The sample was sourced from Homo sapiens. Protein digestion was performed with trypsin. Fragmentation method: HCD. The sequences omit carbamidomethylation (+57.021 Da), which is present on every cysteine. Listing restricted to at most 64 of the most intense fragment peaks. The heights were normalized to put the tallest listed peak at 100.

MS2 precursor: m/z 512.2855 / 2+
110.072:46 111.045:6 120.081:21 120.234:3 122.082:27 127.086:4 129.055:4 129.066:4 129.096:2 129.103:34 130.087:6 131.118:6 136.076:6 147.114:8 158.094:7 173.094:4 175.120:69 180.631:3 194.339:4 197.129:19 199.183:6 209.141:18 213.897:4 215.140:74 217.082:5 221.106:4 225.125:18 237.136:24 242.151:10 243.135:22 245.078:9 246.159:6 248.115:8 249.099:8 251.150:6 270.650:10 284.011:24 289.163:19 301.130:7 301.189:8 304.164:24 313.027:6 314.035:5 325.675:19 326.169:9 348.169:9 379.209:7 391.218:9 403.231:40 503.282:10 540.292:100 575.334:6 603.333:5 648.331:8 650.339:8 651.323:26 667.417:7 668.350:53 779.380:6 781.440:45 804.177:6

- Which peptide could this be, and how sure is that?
  ELLQHVER - 99%

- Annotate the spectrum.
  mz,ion
110.072,imm H
158.094,y1-NH3
175.120,y1
209.141,internal HV-CO
215.140,a2
225.125,b2-H2O
237.136,internal HV
242.151,internal LQ
243.135,b2
270.650,y4++
304.164,y2
325.675,y5-H2O++
326.169,y5-NH3++
379.209,internal LQH
391.218,y6++
403.231,y3
503.282,p-H2O++
540.292,y4
603.333,b5-H2O
650.339,y5-H2O
651.323,y5-NH3
668.350,y5
781.440,y6

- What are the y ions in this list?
  y1, y2, y3, y4, y5 and y6.